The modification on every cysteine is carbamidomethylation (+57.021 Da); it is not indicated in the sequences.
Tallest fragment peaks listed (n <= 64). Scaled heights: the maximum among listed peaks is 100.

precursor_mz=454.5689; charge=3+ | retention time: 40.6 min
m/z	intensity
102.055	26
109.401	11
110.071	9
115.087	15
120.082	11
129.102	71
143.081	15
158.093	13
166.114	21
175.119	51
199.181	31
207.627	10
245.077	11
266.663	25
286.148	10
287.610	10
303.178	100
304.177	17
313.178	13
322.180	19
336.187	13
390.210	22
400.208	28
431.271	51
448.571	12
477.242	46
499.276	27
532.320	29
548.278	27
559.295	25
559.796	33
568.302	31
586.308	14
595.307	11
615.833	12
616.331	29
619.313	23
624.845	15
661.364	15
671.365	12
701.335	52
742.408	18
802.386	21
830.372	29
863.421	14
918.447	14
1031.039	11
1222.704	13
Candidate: RWGVSDETKGAR (high, 99%)
Modifications: none
Theoretical neutral mass: 1360.6848 Da
Share of listed intensity explained: 51%
Bond coverage: 8 of 11
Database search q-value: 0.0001
Measured neutral mass: 1360.685 Da
Stretches of unproven order: R1-G3, G10-A11
Annotated peaks: immonium E at 102.055 | y1-NH3 at 158.093 | y1 at 175.119 | y4-NH3++ at 207.627 | internal DE at 245.077 | y5++ at 266.663 | y3-NH3 at 286.148 | y3 at 303.178 | y6-H2O++ at 322.180 | b3 at 400.208 | y4 at 431.271 | b4 at 499.276 | y5 at 532.320 | b5-H2O at 568.302 | b5 at 586.308 | y6 at 661.364 | b6 at 701.335 | a7 at 802.386 | b7 at 830.372 | y8 at 863.421

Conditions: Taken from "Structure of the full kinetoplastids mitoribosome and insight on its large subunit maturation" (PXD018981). The study covers Leishmania tarentolae and Trypanosoma cruzi cruzi. Digest: trypsin. These spectra were measured on Q Exactive.